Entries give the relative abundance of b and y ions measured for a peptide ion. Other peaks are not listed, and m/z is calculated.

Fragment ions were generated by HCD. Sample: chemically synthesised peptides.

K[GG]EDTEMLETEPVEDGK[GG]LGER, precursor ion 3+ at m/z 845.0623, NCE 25
361.183/11% [y3+]  372.188/6% [b2+]
387.217/2% [y6++]  474.267/8% [y4+]
481.218/5% [b7++]  487.215/5% [b3+]
545.740/11% [b8++]  588.262/5% [b4+]
596.264/13% [b9++]  607.312/100% [y10++]
660.785/5% [b10++]  671.833/5% [y11++]
709.311/3% [b11++]  717.305/8% [b5+]
722.357/14% [y12++]  773.426/13% [y6+]
786.879/7% [y13++]  843.421/4% [y14++]
848.345/25% [b6+]  888.453/18% [y7+]
908.941/4% [y15++]  961.430/20% [b7+]
1017.496/26% [y8+]  1023.986/3% [y17++]
1030.460/2% [b16++]  1081.500/8% [y18++]
1090.472/21% [b8+]  1116.564/7% [y9+]
1191.520/9% [b9+]  1213.617/81% [y10+]
1320.562/30% [b10+]  1342.660/6% [y11+]
1443.707/7% [y12+]

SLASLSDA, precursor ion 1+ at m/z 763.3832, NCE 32
201.123/100% [b2+]  205.082/9% [y2+]
272.160/48% [b3+]  292.114/23% [y3+]
359.193/40% [b4+]  405.198/7% [y4+]
472.277/7% [b5+]  492.230/5% [y5+]
559.309/3% [b6+]

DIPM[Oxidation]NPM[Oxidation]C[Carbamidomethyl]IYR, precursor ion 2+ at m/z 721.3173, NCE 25
607.262/100% [y9++]  855.385/6% [y6+]
969.428/5% [y7+]  1213.516/4% [y9+]

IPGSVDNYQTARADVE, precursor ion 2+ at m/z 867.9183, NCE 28
148.060/1% [y1+]  211.144/5% [b2+]
247.129/2% [y2+]  268.166/2% [b3+]
355.198/4% [b4+]  454.266/3% [b5+]
569.293/5% [b6+]  589.294/4% [y5+]
651.826/2% [b12++]  660.331/4% [y6+]
683.336/2% [b7+]  687.344/2% [b13++]
744.857/14% [b14++]  761.379/8% [y7+]
794.392/9% [b15++]  811.376/100% [y15++]
846.399/1% [b8+]  889.437/8% [y8+]
974.458/1% [b9+]  1052.501/5% [y9+]
1166.544/8% [y10+]  1281.571/11% [y11+]
1380.639/3% [y12+]  1467.671/2% [y13+]
1524.693/8% [y14+]  1621.745/2% [y15+]